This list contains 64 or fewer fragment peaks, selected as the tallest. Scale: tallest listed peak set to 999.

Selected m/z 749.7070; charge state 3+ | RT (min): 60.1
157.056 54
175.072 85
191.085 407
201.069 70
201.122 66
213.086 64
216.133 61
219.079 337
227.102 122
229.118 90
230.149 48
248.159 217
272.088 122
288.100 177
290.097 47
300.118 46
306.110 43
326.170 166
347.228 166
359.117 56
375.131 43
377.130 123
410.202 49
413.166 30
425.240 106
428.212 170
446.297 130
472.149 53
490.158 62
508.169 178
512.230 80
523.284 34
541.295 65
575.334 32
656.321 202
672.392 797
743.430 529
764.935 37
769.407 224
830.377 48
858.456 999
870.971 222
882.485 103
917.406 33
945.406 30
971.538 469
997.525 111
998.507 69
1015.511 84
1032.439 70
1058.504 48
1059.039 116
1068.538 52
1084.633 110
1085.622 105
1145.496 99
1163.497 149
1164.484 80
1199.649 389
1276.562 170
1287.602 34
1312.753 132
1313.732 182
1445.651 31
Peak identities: 248.159 is y2 +TK, 347.228 is y3 +V, 446.297 is y4 +V, 575.334 is y5 +E, 672.392 is y6 +P, 743.430 is y7 +A, 858.456 is y8 +D, 971.538 is y9 +L, 1084.633 is y10 +L, 1199.649 is y11 +D, 219.079 is b2 +MS, 306.110 is b3 +S, 508.169 is b5 +SD, 1163.497 is b11, 1276.562 is b12 +L, 230.149 is y2-18, 201.069 is b2-18, 288.100 is b3-18, 375.131 is b4-18, 490.158 is b5-18, 191.085 is a2, 175.072 is internal-SS, 201.122 is internal-VT, 213.086 is internal-DP, 216.133 is internal-SK, 227.102 is internal-PE, 229.118 is internal-ID, 272.088 is internal-SSD-18, 290.097 is internal-SSD, 300.118 is internal-SDP, 326.170 is internal-PEV, 377.130 is internal-SSSD, 413.166 is internal-DAPE, 425.240 is internal-PEVV, 428.212 is internal-PDSK, 541.295 is internal-PDSKI, 656.321 is internal-PDSKID
Matches:
1. MSSSDPDSKIDLLDAPEVVTK | 0.99
Molecular formula: C95H159N23O37S
Monoisotopic mass: 2246.0988 Da
Mass error: +0.2 ppm
Share of listed intensity explained: 76%
Source protein: Tyrosine--tRNA ligase (SMACR_05150, A0A8S8ZM13)
Residues: 242-262
Residues the ladder does not order: M1-S2, S4-D5, P6-I10, T20-K21

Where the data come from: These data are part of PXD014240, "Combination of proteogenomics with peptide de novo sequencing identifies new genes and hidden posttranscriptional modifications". Sampled organism(s): Sordaria macrospora. Sample details: strain: R19027 (wild type); genotype: wild type; genome: PRJNA391581; material: mycelium; time: 7 days; medium: BMM liquid medium; method: trypsin digestion, pH 8. The proteins underwent trypsin digestion.